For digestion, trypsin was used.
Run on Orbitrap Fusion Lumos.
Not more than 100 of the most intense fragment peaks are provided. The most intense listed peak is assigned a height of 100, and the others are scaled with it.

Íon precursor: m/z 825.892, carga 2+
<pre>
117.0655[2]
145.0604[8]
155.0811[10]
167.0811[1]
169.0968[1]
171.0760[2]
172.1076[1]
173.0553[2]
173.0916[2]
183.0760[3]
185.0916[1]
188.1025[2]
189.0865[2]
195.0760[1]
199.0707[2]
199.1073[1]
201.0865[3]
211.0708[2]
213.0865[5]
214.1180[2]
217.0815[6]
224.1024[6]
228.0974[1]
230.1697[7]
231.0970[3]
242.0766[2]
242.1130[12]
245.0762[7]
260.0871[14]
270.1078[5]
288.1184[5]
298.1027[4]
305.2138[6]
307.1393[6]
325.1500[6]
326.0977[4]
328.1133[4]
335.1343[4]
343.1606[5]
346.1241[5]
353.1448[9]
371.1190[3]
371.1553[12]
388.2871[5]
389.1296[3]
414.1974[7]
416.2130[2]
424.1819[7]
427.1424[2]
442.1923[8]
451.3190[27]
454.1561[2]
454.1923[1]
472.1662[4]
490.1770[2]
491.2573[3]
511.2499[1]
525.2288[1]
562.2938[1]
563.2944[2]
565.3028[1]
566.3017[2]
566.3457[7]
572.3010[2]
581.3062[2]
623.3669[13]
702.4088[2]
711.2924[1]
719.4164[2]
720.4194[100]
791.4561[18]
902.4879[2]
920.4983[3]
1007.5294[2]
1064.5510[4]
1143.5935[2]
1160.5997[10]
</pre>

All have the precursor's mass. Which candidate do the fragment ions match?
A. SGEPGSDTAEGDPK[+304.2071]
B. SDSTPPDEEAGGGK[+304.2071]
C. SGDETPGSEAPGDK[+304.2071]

(C)
For the b and y ions, the match counts are 5 for A, 1 for B and 13 for C.

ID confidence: 0.99
Peak labels: 451.3190 -> y(1); 566.3457 -> y(2); 623.3669 -> y(3); 720.4194 -> y(4); 791.4561 -> y(5); 920.4983 -> y(6); 1007.5294 -> y(7); 1064.5510 -> y(8); 581.3062 -> y(9)(2+); 145.0604 -> b(2); 260.0871 -> b(3); 389.1296 -> b(4); 490.1770 -> b(5); 702.4088 -> y(4)-H2O; 902.4879 -> y(6)-H2O; 1143.5935 -> y(9)-H2O; 572.3010 -> y(9)-H2O(2+); 242.0766 -> b(3)-H2O; 371.1190 -> b(4)-H2O; 472.1662 -> b(5)-H2O; 117.0655 -> a(2); 155.0811 -> int(PG); 169.0968 -> int(AP); 173.0553 -> int(GD); 173.0916 -> int(EA-CO); 183.0760 -> int(EA-H2O); 189.0865 -> int(SE-CO); 199.0707 -> int(SE-H2O); 199.1073 -> int(TP); 201.0865 -> int(EA); 213.0865 -> int(ET-H2O); 217.0815 -> int(SE); 224.1024 -> int(PGS-H2O); 231.0970 -> int(ET); 242.1130 -> int(PGS); 245.0762 -> int(DE); 270.1078 -> int(PGD); 288.1184 -> int(SEA); 328.1133 -> int(DET-H2O); 343.1606 -> int(TPGS); 346.1241 -> int(DET); 371.1553 -> int(PGSE); 442.1923 -> int(PGSEA); 305.2138 -> cleaved tag